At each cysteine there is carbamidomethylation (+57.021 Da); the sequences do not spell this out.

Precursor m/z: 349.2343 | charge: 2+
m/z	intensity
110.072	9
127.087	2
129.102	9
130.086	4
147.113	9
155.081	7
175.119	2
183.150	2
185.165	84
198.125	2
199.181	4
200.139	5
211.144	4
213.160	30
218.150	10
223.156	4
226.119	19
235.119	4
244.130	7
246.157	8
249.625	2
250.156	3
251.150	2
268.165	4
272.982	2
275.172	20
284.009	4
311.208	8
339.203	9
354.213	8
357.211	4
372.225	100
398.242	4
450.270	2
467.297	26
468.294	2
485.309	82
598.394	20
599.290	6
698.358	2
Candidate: VILPGAK
Conf.: 0.99
Modified residues: none | Formula: C33H60N8O8 | Monoisotopic mass: 696.4534 Da | Error: +0.9 ppm | Bonds covered: 6 of 6 | Organism: Homo sapiens | Measured neutral mass: 696.454 Da
Matched peaks:
110.072	9	n/a
127.087	2	internal PG-CO
129.102	9	y(1)-H2O
130.086	4	y(1)-NH3
147.113	9	y(1)
155.081	7	internal PG
175.119	2	n/a
183.150	2	internal LP-CO
185.165	84	a(2)
198.125	2	n/a
199.181	4	n/a
200.139	5	y(2)-H2O
211.144	4	internal LP
213.160	30	b(2)
218.150	10	y(2)
223.156	4	n/a
226.119	19	internal PGA
235.119	4	n/a
244.130	7	n/a
246.157	8	n/a
249.625	2	n/a
250.156	3	n/a
251.150	2	n/a
268.165	4	internal LPG
272.982	2	n/a
275.172	20	y(3)
284.009	4	n/a
311.208	8	n/a
339.203	9	internal LPGA
354.213	8	y(4)-H2O
357.211	4	n/a
372.225	100	y(4)
398.242	4	n/a
450.270	2	n/a
467.297	26	n/a
468.294	2	n/a
485.309	82	y(5)
598.394	20	y(6)
599.290	6	n/a
698.358	2	n/a

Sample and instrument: This one is from Homo sapiens. The protease used was trypsin. The spectra were recorded with HCD fragmentation.